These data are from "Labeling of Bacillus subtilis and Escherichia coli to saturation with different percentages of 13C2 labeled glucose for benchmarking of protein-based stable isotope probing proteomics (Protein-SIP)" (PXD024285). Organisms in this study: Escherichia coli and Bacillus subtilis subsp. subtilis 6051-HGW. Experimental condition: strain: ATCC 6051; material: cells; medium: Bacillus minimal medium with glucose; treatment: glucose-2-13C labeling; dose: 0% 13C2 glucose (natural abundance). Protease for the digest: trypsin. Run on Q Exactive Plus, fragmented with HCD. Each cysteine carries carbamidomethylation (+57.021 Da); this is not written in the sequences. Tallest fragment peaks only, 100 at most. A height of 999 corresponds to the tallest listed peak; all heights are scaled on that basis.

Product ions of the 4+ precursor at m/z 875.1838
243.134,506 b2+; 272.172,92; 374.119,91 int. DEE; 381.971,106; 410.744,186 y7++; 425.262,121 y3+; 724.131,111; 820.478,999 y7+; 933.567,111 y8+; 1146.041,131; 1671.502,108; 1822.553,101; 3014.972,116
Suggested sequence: IEADEELYLIDVREDEEVAEGM[+15.9949]IPQAVHIR, uncertain